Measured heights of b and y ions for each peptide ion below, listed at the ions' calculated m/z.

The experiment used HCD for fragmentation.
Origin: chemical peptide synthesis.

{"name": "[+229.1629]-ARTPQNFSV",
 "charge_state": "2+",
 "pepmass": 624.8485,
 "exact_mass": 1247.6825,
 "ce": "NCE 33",
 "peak_mz": [205.1183, 449.2588, 522.7930, 566.3090],
 "RelativeIntensity": [0.33, 0.67, 0.83, 1.00],
 "ann": ["y2", "b6^2", "b7^2", "b8^2"]}

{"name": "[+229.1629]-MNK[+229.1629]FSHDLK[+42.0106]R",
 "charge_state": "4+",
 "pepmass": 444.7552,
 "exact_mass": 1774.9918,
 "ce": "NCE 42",
 "peak_mz": [175.1190, 345.2245, 355.7008, 361.2107, 399.2169, 416.7594, 440.2375, 458.3085, 475.2536, 490.2936, 533.8096, 573.3355, 602.3391, 659.8525, 710.3944, 797.4265, 944.4948],
 "RelativeIntensity": [0.66, 0.24, 0.11, 0.28, 0.10, 1.00, 0.04, 0.62, 0.18, 0.42, 0.35, 0.66, 0.04, 0.06, 0.17, 0.11, 0.04],
 "ann": ["y1", "y2", "y5^2", "b1", "y6^2", "b3^2", "b7^3", "y3", "b2", "b4^2", "b5^2", "y4", "b6^2", "b7^2", "y5", "y6", "y7"]}

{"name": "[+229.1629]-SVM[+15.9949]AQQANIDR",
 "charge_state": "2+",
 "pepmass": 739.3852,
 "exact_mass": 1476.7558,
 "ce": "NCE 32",
 "peak_mz": [175.1190, 290.1459, 317.2022, 403.2299, 416.2707, 517.2729, 563.3060, 588.3100, 634.3431, 716.3686, 762.4017, 844.4272, 890.4603, 915.4643, 961.4974, 1062.4996, 1075.5404, 1161.5681, 1188.6244, 1303.6514],
 "RelativeIntensity": [1.00, 0.07, 0.31, 0.03, 0.28, 0.07, 0.15, 0.09, 0.08, 0.09, 0.12, 0.14, 0.09, 0.21, 0.09, 0.07, 0.08, 0.09, 0.04, 0.28],
 "ann": ["y1", "y2", "b1", "y3", "b2", "y4", "b3", "y5", "b4", "y6", "b5", "y7", "b6", "y8", "b7", "y9", "b8", "y10", "b9", "b10"]}

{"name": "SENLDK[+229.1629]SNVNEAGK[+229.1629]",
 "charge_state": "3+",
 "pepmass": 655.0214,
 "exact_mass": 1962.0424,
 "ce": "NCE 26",
 "peak_mz": [217.0819, 331.1248, 376.2757, 433.2972, 458.7505, 504.3343, 559.2880, 608.8222, 633.3769, 665.8436, 702.9142, 730.3649, 747.4199, 760.4277, 765.8835, 816.9697, 846.4882, 873.9911, 916.4937, 1047.5632, 1117.5687, 1216.6371],
 "RelativeIntensity": [0.07, 0.17, 0.12, 0.87, 0.09, 0.91, 0.12, 0.44, 0.50, 0.10, 0.15, 0.40, 1.00, 0.31, 0.09, 0.11, 0.28, 0.12, 0.13, 0.08, 0.15, 0.10],
 "ann": ["b2", "b3", "y1", "y2", "b6^2", "y3", "b8^2", "b9^2", "y4", "b10^2", "y9^2", "b11^2", "y5", "y10^2", "b12^2", "y11^2", "y6", "y12^2", "b6", "y8", "b8", "b9"]}

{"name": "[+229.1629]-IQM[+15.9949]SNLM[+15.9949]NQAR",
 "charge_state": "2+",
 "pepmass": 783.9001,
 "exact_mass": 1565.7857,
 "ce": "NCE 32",
 "peak_mz": [175.1190, 246.1561, 343.2543, 374.2146, 471.3128, 488.2576, 618.3483, 705.3802, 819.4232, 862.4200, 932.5073, 949.4520, 1079.5427, 1224.5460],
 "RelativeIntensity": [0.50, 0.06, 1.00, 0.06, 0.50, 0.12, 0.12, 0.06, 0.19, 0.19, 0.25, 0.19, 0.12, 0.12],
 "ann": ["y1", "y2", "b1", "y3", "b2", "y4", "b3", "b4", "b5", "y7", "b6", "y8", "b7", "y10"]}

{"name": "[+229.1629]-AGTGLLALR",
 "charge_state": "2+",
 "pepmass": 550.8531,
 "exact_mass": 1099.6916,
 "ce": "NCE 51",
 "peak_mz": [175.1190, 288.2030, 301.2073, 358.2288, 359.2401, 459.2765, 472.3242, 516.2979, 585.4083, 629.3820, 642.4297, 742.4661, 743.4774, 800.4988, 813.5032],
 "RelativeIntensity": [0.66, 0.06, 0.10, 0.10, 0.05, 0.23, 0.02, 1.00, 0.01, 0.53, 0.03, 0.09, 0.03, 0.02, 0.02],
 "ann": ["y1", "y2", "b1", "b2", "y3", "b3", "y4", "b4", "y5", "b5", "y6", "b6", "y7", "y8", "b7"]}

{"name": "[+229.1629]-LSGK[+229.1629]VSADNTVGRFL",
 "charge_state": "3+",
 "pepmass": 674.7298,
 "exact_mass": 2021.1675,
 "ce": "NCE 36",
 "peak_mz": [132.1019, 279.1703, 343.2543, 422.7865, 430.2863, 472.3207, 492.2929, 515.8367, 551.3552, 591.3613, 608.8687, 665.8902, 692.4090, 716.4140, 765.9482, 794.4590, 796.9515, 806.4519, 840.4675, 921.4789, 1079.5480, 1178.6165],
 "RelativeIntensity": [0.02, 0.14, 0.21, 0.14, 0.06, 0.15, 0.07, 0.14, 0.11, 0.06, 1.00, 0.32, 0.04, 0.42, 0.13, 0.15, 0.08, 0.64, 0.40, 0.06, 0.12, 0.05],
 "ann": ["y1", "y2", "b1", "b4^2", "b2", "b5^2", "y4", "b6^2", "b7^2", "y5", "b8^2", "b9^2", "y6", "b10^2", "b11^2", "b12^2", "y13^2", "y7", "y14^2", "y8", "y10", "y11"]}